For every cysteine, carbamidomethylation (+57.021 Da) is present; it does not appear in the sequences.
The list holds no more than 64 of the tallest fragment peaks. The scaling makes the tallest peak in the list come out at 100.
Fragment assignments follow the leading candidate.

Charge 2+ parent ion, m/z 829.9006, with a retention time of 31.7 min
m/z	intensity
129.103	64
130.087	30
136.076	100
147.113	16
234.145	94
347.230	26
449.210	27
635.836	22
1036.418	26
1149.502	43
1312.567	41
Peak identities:
y1	147.113
y2	234.145
y3	347.230
y11++	635.836
b10	1036.418
b11	1149.502
b12	1312.567
y1-H2O	129.103
y1-NH3	130.087
Y immonium	136.076
Best match: DTGDTRESSSIYISK
Chance of being right: 90%
Modified residues: none
Formula: C68H111N19O29
Error: +4.3 ppm
Bonds covered: 6 of 14
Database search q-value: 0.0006
Precursor neutral mass: 1657.787 Da
Residues the ladder does not order: D1-D4, T5-S10

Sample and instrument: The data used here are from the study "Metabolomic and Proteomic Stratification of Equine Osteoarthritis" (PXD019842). Derived from Equus caballus. Peptides were produced with trypsin as the protease. The experiment used Q Exactive as its mass spectrometer.